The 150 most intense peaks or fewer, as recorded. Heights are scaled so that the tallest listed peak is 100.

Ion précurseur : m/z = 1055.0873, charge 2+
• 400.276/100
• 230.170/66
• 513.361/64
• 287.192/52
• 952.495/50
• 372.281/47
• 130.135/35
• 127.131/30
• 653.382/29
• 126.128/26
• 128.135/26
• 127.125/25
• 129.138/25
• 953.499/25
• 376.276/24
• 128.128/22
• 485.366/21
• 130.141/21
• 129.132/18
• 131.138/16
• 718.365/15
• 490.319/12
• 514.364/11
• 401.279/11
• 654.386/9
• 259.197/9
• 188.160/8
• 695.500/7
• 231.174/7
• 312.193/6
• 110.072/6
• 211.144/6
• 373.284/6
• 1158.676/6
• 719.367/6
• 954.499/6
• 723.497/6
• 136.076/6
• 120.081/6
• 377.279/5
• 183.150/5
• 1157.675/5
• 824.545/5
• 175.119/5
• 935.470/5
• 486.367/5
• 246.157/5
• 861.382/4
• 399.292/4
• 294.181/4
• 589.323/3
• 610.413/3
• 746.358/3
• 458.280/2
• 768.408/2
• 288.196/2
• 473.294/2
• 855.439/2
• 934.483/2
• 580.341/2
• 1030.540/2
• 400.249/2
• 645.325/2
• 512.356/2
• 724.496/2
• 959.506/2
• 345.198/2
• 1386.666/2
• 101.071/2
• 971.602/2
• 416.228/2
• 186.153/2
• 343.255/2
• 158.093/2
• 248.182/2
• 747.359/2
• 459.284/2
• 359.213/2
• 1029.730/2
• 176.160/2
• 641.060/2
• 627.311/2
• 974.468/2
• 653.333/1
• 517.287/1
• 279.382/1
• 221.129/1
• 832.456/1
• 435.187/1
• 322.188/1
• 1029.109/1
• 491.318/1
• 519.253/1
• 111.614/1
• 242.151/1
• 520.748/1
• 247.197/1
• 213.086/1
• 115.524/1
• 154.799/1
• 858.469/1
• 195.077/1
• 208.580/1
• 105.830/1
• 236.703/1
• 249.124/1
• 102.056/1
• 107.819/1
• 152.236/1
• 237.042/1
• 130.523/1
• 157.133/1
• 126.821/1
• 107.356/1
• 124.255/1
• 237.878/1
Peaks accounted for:
376.276: y1+ +K(+229.16)
490.319: y2+ +N
653.382: y3+ +Y
768.408: y4+ +D
855.439: y5+ +S
952.495: y6+ +P
1386.666: y10+
287.192: b1+ +(+229.16)-G
400.276: b2+ +L
513.361: b3+ +L
610.413: b4+ +P
723.497: b5+ +L
824.545: b6+ +T
1157.675: b9+ +FAD
473.294: y2-NH3+
934.483: y6-H2O+
935.470: y6-NH3+
259.197: a1+
372.281: a2+
485.366: a3+
695.500: a5+
183.150: internal-LP-CO
211.144: internal-LP
213.086: internal-DP
221.129: internal-TF-CO
249.124: internal-TF
294.181: internal-PLT-H2O
312.193: internal-PLT
435.187: internal-TFAD
645.325: internal-PLTFAD
120.081: imm. F
136.076: imm. Y
230.170: cleaved tag
126.128: tag reporter
127.125: tag reporter
127.131: tag reporter
128.128: tag reporter
128.135: tag reporter
129.132: tag reporter
129.138: tag reporter
130.135: tag reporter
130.141: tag reporter
131.138: tag reporter
231.174: cleaved tag iso1
288.196: b1+ iso1
373.284: a2+ iso1
377.279: y1+ iso1
401.279: b2+ iso1
486.367: a3+ iso1
491.318: y2+ iso1
514.364: b3+ iso1
654.386: y3+ iso1
724.496: b5+ iso1
953.499: y6+ iso1
954.499: y6+ iso2
1158.676: b9+ iso1
Ranking:
* (+229.16)-GLLPLTFADPSDYNK(+229.16) [99%]
Mods: a TMT 6/10/11-plex tag on the N-terminus and a TMT 6/10/11-plex tag on K15 | Precursor mass error: +1.9 ppm | Bonds covered: 12 of 14 | Source protein: Aconitate hydratase, mitochondrial (Aco2, Q99KI0) | Taxon: Mus musculus | Observed mass: 2108.160 Da | Peptide ends: one end was not made by the enzyme

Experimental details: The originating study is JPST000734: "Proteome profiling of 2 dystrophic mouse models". The sample comes from Mus musculus. Sample details: strain: C57BL/6 background; material: tibialis anterior muscle; health: mixed: healthy and Duchenne muscular dystrophy models; time: 80 weeks of age; multiplexed genotypes: wild type, mdx, mdx52 (3 mice each); fraction: IEF fraction 29. Digestion protease: trypsin. Instrument: Q Exactive (fragmentation by HCD).